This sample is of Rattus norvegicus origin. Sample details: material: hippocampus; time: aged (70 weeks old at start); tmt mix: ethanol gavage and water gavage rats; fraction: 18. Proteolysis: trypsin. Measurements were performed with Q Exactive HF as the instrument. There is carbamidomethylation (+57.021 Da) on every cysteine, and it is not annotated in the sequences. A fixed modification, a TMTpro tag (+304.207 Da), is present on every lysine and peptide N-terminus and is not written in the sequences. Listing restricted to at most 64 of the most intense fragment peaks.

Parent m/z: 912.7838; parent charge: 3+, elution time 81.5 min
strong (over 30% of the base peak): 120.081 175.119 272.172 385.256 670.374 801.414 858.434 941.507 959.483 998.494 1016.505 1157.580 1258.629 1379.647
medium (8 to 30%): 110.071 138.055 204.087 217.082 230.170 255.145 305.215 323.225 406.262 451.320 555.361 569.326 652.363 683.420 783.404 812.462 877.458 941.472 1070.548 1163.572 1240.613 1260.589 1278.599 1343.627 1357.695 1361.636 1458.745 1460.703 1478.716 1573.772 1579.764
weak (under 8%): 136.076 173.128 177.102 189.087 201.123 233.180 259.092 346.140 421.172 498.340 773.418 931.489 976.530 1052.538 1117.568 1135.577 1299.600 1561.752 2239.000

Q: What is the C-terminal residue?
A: Arginine (R)

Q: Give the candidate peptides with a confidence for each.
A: TYTMGTGFDTVTSEEEQGIIPR
Confidence: very high, 99%

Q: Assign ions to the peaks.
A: {"175.12": "y1", "272.17": "y2", "385.26": "y3", "498.34": "y4", "555.36": "y5", "683.42": "y6", "812.46": "y7", "941.51": "y8", "1070.55": "y9", "1157.58": "y10", "1258.63": "y11", "1357.70": "y12", "1458.75": "y13", "1573.77": "y14", "406.26": "b1", "569.33": "b2", "670.37": "b3", "801.41": "b4", "858.43": "b5", "959.48": "b6", "1016.51": "b7", "1163.57": "b8", "1278.60": "b9", "1379.65": "b10", "1478.72": "b11", "1579.76": "b12", "2239.00": "b18", "255.15": "y2-NH3", "1052.54": "y9-H2O", "1240.61": "y11-H2O", "652.36": "b3-H2O", "783.40": "b4-H2O", "941.47": "b6-H2O", "998.49": "b7-H2O", "1260.59": "b9-H2O", "1361.64": "b10-H2O", "1460.70": "b11-H2O", "1561.75": "b12-H2O", "773.42": "a4", "931.49": "a6", "1135.58": "a8", "173.13": "internal TV-CO", "189.09": "internal TS", "201.12": "internal TV", "217.08": "internal DT", "259.09": "internal EE", "421.17": "internal TGFD", "120.08": "immonium F", "136.08": "immonium Y", "305.22": "intact tag"}

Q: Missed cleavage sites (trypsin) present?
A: None were missed.

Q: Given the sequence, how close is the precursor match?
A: Error +0.4 ppm vs. calculated m/z 912.7834.

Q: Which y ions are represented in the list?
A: y1, y2, y3, y4, y5, y6, y7, y8, y9, y10, y11, y12, y13 and y14.